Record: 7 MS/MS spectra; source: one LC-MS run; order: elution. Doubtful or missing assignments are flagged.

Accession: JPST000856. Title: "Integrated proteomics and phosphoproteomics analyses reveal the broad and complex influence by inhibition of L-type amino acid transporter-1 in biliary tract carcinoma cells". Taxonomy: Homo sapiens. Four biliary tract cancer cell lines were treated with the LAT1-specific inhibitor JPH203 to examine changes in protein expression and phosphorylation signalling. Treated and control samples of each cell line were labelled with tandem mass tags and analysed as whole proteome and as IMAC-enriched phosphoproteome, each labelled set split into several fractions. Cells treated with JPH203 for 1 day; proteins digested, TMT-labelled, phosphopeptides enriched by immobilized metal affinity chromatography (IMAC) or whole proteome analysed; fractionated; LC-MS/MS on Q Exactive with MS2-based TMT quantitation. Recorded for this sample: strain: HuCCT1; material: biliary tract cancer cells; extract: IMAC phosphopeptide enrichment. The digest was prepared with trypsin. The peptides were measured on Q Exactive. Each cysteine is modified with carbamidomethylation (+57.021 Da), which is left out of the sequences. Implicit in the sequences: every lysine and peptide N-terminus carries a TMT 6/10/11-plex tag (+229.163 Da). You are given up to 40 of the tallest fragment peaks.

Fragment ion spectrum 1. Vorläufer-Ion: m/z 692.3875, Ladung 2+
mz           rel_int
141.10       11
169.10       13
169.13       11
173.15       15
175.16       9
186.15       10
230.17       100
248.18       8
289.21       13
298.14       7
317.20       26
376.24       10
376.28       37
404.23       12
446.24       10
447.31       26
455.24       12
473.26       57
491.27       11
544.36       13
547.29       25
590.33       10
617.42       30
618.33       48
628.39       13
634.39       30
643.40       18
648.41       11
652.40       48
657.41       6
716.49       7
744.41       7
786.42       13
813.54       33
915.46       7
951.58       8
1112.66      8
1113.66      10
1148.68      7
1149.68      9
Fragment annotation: y1 +K (376.28), y2 +A (447.31), y4 +GL (617.42), y5 +V (716.49), y6 +P (813.54), b1 +S (317.20), b2 +S (404.23), b3-H3PO4 (473.26), a1 (289.21), a2 (376.24), precursor-H3PO4++ (643.40), tag ion (230.17)
Rank 1: SSS[+79.9663]PVGLAK (almost certain)
Formula: C52[13C]8H105N12[15N]2O20P
Backbone bonds with an ion: 7 of 8
Protein match: Eukaryotic translation initiation factor 4E transporter (EIF4ENIF1, Q9NRA8)
Precursor neutral mass: 1382.760 Da
Residues the ladder does not order: G6-L7

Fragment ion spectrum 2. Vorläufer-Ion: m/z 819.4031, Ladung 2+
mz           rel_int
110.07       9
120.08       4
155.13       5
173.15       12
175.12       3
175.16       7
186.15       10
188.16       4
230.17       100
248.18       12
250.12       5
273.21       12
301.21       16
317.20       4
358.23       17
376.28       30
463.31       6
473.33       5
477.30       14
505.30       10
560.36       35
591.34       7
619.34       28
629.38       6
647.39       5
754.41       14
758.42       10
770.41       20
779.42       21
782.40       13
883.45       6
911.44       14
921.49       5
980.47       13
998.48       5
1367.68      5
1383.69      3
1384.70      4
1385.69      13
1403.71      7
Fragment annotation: y1 +K (376.28), y2 +S (463.31), y3 +P (560.36), b1 +A (301.21), b2 +G (358.23), b3 +F (505.30), b4 +N (619.34), b5 +Y (782.40), b6 +E (911.44), y4-H3PO4 (629.38), y5-H3PO4 (758.42), y6-H3PO4 (921.49), b7-H3PO4 (980.47), a1 (273.21), a3 (477.30), a4 (591.34), a5 (754.41), a6 (883.45), precursor-H3PO4++ (770.41), imm. F (120.08), tag ion (230.17)
Rank 1: AGFNYES[+79.9663]PSK (almost certain)
Formula: C65[13C]8H111N14[15N]2O24P
Backbone bonds with an ion: 9 of 9
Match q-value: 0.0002
Protein match: Zinc finger transcription factor Trps1 (TRPS1, Q9UHF7)
Precursor neutral mass: 1636.792 Da
Residues the ladder does not order: none

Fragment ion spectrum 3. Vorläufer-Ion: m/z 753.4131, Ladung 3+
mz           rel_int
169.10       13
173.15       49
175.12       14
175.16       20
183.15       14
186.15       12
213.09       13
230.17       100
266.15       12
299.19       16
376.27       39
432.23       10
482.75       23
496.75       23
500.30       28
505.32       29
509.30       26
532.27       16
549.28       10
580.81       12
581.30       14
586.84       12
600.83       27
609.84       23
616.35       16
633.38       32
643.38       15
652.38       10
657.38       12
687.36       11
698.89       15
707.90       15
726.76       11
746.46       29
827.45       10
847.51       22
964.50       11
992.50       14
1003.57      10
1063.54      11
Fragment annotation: y1 +K (376.27), y2 +E (505.32), y3 +Q (633.38), y4 +L (746.46), y5 +T (847.51), b5++ (549.28), y3-NH3 (616.35), b5-H3PO4++ (500.30), b7-H3PO4++ (600.83), b8-H3PO4++ (657.38), b9-H3PO4++ (707.90), tag ion (230.17)
Rank 1: S[+79.9663]VKEDSNLTLQEK (almost certain)
Formula: C86[13C]12H168N20[15N]3O34P
Backbone bonds with an ion: 6 of 12
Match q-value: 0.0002
Protein match: Ras GTPase-activating-like protein IQGAP1 (IQGAP1, P46940)
Precursor neutral mass: 2257.217 Da
Residues the ladder does not order: S1-D5, S6-L8

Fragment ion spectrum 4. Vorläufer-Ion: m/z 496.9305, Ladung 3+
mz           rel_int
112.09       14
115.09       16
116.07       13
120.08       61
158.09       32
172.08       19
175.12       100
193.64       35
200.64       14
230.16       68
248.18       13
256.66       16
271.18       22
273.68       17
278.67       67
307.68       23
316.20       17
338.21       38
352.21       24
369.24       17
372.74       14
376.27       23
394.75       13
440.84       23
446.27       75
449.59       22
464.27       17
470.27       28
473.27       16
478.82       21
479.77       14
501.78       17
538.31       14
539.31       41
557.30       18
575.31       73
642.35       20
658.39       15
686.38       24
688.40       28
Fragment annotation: y1 +R (175.12), y4 +GTL (446.27), y5 +E (575.31), y6 +L (688.40), b1++ +R (193.64), y1-NH3 (158.09), y2-NH3 (271.18), y5-H2O (557.30), b3-H3PO4++ (278.67), b4-H3PO4++ (352.21), b6-H3PO4++ (473.27), b7-H3PO4++ (501.78), precursor-H3PO4+++ (464.27), imm. R-NH3 (112.09), imm. F (120.08)
Rank 1: RTS[+79.9663]FLEGTLR (more likely than not); else RT[+79.9663]SFLEGTLR (less likely)
Protein match: Unconventional myosin-X (MYO10, Q9HD67)
Precursor neutral mass: 1487.770 Da

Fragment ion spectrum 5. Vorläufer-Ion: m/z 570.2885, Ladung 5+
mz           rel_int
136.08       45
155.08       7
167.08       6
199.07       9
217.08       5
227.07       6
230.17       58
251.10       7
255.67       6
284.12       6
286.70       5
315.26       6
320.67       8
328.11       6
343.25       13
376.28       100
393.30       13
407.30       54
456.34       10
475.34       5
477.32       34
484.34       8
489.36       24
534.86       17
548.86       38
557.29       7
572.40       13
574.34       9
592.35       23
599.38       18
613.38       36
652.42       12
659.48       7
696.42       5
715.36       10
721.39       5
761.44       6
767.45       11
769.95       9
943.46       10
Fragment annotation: y1 +K (376.28), y2 +T (477.32), y3 +D (592.35), y4 +E (721.39), b1 +L (343.25), b2 +L (456.34), b3++ +K (407.30), b5++ +PG (484.34), b6++ +E (548.86), b7++ +E (613.38), b10++ +PSE (769.95), y3-H2O (574.34), b9-H2O++ (696.42), a1 (315.26), int(PG) (155.08), int(SE-H2O) (199.07), int(SE) (217.08), int(PGE) (284.12), imm. Y (136.08), tag ion (230.17)
Rank 1: LLKPGEEPSEY[+79.9663]TDEEDTK (about even); else LLKPGEEPSEYT[+79.9663]DEEDTK (less likely); else LLKPGEEPS[+79.9663]EYTDEEDTK (less likely)
Protein match: Membrane-associated progesterone receptor component 2 (PGRMC2, O15173)
Precursor neutral mass: 2846.406 Da

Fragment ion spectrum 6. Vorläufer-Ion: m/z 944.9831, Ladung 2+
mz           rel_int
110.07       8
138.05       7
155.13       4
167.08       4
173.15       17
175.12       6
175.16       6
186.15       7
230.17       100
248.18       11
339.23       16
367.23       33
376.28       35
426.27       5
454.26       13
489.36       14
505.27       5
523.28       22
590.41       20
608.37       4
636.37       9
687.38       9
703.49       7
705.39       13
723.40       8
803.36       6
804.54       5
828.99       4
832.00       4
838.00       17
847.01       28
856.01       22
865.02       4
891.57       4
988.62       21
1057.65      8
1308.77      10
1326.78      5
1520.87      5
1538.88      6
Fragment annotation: y1 +K (376.28), y2 +L (489.36), y3 +T (590.41), y4 +L (703.49), y5 +T (804.54), y6 +S (891.57), y7 +P (988.62), b1 +H (367.23), b2 +S (454.26), y8-H3PO4 (1057.65), b3-H3PO4 (523.28), b4-H3PO4 (636.37), b5-H3PO4 (803.36), a1 (339.23), a2 (426.27), imm. H (110.07), tag ion (230.17)
Rank 1: HSS[+79.9663]IS[+79.9663]PSTLTLK (highly likely)
Formula: C71[13C]8H137N17[15N]2O29P2
Backbone bonds with an ion: 9 of 11
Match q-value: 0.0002
Protein match: Cyclin-dependent kinase 13 (CDK13, Q14004)
Precursor neutral mass: 1887.952 Da
Residues the ladder does not order: S3-S5

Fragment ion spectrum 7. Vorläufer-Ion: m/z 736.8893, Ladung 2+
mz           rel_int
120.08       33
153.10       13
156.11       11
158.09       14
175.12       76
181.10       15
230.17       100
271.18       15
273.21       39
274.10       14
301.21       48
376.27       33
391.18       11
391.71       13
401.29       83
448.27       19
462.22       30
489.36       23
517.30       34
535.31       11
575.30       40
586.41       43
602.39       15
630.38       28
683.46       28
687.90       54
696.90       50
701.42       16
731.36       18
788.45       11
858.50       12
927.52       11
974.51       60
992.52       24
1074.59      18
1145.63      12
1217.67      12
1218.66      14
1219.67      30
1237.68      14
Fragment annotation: y1 +R (175.12), y3 +LL (401.29), y8 (858.50), b1 +A (301.21), b2 +F (448.27), y1-NH3 (158.09), y2-NH3 (271.18), y9-H3PO4 (927.52), y10-H3PO4 (1074.59), b3-H3PO4 (517.30), b4-H3PO4 (630.38), b5-H3PO4 (701.42), b6-H3PO4 (788.45), b8-H3PO4 (974.51), a1 (273.21), precursor-H3PO4++ (687.90), int(SAD) (274.10), imm. F (120.08), tag ion (230.17)
Rank 1: AFS[+79.9663]LASADLLR (almost certain)
Formula: C60[13C]4H107N15[15N]O21P
Backbone bonds with an ion: 5 of 10
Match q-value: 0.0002
Protein match: Protein Daple (CCDC88C, Q9P219)
Precursor neutral mass: 1471.764 Da
Residues the ladder does not order: L4-D8